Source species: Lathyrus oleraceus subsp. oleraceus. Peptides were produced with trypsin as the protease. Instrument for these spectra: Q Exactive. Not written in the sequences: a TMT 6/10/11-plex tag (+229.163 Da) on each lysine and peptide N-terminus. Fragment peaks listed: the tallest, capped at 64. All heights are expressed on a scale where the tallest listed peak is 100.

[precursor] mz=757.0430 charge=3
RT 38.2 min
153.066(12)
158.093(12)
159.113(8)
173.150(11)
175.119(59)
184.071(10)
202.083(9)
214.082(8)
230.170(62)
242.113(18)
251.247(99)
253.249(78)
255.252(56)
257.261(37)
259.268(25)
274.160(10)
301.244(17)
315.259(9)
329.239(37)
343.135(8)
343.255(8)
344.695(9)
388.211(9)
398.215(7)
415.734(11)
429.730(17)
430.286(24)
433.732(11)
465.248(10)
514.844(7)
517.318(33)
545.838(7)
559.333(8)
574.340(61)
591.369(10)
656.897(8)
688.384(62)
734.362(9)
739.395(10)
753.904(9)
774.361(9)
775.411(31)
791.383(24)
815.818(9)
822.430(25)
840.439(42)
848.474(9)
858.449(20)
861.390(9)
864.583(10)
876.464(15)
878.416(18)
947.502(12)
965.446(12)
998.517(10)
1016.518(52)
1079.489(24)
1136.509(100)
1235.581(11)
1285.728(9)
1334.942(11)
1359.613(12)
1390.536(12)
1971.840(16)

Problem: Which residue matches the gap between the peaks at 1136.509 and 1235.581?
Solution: Measured gap 99.072 versus residue mass 99.068: a match to valine (V).

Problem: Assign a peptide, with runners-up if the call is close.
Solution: VTSGNSTASVGGGSSGSNNMLR
Chance of being right: 99%
Close rivals: none

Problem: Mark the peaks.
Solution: 158.093 [y_1-NH3], 175.119 [y_1], 184.071 [internal NS-H2O], 202.083 [internal NS], 230.170 [intact tag], 301.244 [a_1], 329.239 [b_1], 430.286 [b_2], 517.318 [b_3], 574.340 [b_4], 688.384 [b_5], 734.362 [y_6], 774.361 [y_7-NH3], 775.411 [b_6], 791.383 [y_7], 848.474 [a_7], 858.449 [b_7-H2O], 861.390 [y_8-NH3], 876.464 [b_7], 878.416 [y_8], 947.502 [b_8], 965.446 [y_9], 1016.518 [b_9-H2O], 1079.489 [y_11], 1136.509 [y_12], 1235.581 [y_13]

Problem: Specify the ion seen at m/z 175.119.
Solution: m/z 175.119 = y_1; the last residue (R), charge 1+.